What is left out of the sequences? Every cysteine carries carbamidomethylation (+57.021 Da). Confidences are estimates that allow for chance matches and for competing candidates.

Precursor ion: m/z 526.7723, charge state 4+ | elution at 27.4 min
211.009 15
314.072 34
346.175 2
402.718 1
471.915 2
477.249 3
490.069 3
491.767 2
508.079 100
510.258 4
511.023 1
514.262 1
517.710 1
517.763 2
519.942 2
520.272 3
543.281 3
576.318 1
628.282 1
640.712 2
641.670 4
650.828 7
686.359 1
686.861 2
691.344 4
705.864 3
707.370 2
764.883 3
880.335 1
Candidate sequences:
- KKDTGDTRETPAIDVCKGL	60%
Assignments: y6²⁺ = 346.175; y7²⁺ = 402.718; b13³⁺ = 471.915; y4 = 477.249; b14³⁺ = 510.258; b15³⁺ = 543.281; y5 = 576.318; b12²⁺ = 650.828; y6 = 691.344; b13²⁺ = 707.370; b14²⁺ = 764.883

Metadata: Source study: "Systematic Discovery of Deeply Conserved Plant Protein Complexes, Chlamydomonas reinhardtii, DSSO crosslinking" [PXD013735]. The sample was sourced from Chlamydomonas reinhardtii. Experimental condition: run type: fraction series; strain: UTEX 90; material: whole-cell native extract; treatment: DSSO crosslinking (0.5 mM, 1 hour); extract: size exclusion chromatography fraction of native extract; fraction: SEC fraction 14. Peptides were produced with chymotrypsin as the protease. Recorded with CID fragmentation (instrument: Orbitrap Fusion Lumos).